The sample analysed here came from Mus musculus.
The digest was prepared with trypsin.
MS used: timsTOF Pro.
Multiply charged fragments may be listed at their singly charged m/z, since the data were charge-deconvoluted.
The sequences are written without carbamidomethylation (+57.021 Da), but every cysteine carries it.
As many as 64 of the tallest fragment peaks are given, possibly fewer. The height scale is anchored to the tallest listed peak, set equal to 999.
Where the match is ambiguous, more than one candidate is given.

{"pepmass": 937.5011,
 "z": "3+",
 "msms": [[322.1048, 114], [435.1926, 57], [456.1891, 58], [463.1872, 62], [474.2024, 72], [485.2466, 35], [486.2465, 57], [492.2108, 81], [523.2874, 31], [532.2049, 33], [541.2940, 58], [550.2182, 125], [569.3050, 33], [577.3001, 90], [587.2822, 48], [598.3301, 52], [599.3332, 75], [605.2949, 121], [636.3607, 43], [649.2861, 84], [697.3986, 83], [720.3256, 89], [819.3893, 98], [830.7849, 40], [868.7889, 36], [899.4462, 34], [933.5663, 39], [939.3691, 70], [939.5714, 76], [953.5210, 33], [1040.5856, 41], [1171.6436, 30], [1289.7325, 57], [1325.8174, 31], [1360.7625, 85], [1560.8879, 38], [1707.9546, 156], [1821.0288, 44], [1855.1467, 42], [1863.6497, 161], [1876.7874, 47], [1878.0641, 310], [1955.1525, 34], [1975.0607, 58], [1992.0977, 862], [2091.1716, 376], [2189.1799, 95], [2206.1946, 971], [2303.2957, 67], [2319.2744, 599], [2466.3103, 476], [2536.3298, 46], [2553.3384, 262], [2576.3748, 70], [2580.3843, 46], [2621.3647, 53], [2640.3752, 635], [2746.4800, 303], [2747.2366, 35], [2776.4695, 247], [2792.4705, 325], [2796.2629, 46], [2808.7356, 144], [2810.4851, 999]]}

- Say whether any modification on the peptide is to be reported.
  Yes, report oxidation on M5.

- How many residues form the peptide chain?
  The peptide has 26 residues.

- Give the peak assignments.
  485.2466 [y4] | 598.3301 [y5] | 697.3986 [y6] | 1289.7325 [y11] | 1360.7625 [y12] | 1560.8879 [y14] | 1707.9546 [y15] | 1821.0288 [y16] | 1878.0641 [y17] | 1992.0977 [y18] | 2091.1716 [y19] | 2206.1946 [y20] | 2319.2744 [y21] | 2466.3103 [y22] | 2553.3384 [y23] | 2640.3752 [y24] | 492.2108 [b5] | 605.2949 [b6] | 720.3256 [b7] | 819.3893 [b8] | 636.3607 [y11-H2O++] | 1975.0607 [y18-NH3] | 2189.1799 [y20-NH3] | 2536.3298 [y23-NH3] | 2576.3748 [y24-CH4SO] | 474.2024 [b5-H2O] | 541.2940 [b6-CH4SO] | 587.2822 [b6-H2O] | 577.3001 [a6] | 2810.4851 [precursor] | 322.1048 [int(SSM[Oxidation])] | 435.1926 [int(ISSM[Oxidation])] | 463.1872 [int(SM[Oxidation]LD)]

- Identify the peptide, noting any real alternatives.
  GISSM[Oxidation]LDVNGLFSLAHITQLVLSHNK (prob. 0.99)